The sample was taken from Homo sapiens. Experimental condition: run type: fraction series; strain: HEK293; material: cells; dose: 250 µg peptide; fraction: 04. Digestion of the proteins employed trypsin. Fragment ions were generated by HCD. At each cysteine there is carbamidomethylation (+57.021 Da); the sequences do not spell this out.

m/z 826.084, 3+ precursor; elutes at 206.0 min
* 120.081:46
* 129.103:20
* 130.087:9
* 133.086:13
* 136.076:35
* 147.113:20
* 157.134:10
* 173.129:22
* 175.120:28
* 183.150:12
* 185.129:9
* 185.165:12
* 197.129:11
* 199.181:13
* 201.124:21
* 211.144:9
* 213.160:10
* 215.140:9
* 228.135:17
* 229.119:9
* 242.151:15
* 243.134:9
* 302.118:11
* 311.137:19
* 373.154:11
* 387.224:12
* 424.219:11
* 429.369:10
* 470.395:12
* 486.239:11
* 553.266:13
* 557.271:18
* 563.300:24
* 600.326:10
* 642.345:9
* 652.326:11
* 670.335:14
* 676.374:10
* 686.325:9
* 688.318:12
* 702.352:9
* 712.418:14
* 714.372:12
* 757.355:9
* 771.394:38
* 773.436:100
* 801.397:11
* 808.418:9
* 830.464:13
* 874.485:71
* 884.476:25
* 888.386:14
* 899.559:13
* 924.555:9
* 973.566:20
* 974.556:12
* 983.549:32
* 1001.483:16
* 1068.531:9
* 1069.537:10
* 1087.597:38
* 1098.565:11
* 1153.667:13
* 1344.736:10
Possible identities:
  EAPGM(+15.99)ALAMLMGSLNVTPLGMLSR - 0.80
  EAPGMALAM(+15.99)LMGSLNVTPLGMLSR - 0.20
The doubt is over which residue is modified.
Protein match: Gephyrin (GPHN, Q9NQX3)
Protein positions: 107-130
Assigned peaks, taking the likeliest candidate:
175.120: y1
563.300: y5
773.436: y7
387.224: y7^2
874.485: y8
1087.597: y10
1344.736: y13
686.325: b7
757.355: b8
1001.483: b10
1068.531: b11-CH4SO
302.118: internal PGM(+15.99)
373.154: internal APGM(+15.99)
486.239: internal PGM(+15.99)AL
1069.537: b11-CH4SO+i